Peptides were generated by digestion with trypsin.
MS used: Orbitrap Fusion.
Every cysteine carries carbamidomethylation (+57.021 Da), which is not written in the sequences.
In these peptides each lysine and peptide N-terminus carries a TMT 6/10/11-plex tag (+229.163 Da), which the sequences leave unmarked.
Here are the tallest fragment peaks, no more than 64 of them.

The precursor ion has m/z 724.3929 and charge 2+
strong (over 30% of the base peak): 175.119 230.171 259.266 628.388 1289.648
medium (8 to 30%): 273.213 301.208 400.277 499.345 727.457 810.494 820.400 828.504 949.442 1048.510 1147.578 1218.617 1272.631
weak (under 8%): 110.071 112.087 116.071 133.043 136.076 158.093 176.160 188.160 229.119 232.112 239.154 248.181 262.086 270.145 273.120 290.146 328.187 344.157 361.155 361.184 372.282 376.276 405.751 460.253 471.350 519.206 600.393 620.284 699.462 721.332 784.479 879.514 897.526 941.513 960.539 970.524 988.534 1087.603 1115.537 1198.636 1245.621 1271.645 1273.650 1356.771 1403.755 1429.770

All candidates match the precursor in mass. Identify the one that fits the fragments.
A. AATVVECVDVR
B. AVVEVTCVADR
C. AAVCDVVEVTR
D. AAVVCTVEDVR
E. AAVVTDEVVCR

B. b and y ions matched: 4 for A, 18 for B, 4 for C, 4 for D and 4 for E.

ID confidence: high, 99%
Fragment annotation:
imm(R-NH3) 112.09
imm(C(cam)) 133.04
y1-NH3 158.09
y1 175.12
internal VE 229.12
cleaved tag 230.17
internal TC 262.09
y2-NH3 273.12
a1 273.21
y2 290.15
b1 301.21
internal VVE 328.19
y3-NH3 344.16
internal VTC 361.16
y3 361.18
a2 372.28
b2 400.28
y4 460.25
a3 471.35
b3 499.35
a4 600.39
y5 620.28
b4 628.39
a5 699.46
y6 721.33
b5 727.46
b6-H2O 810.49
y7 820.40
b6 828.50
y8 949.44
a7 960.54
b7-H2O 970.52
b7 988.53
y9 1048.51
b8 1087.60
y10 1147.58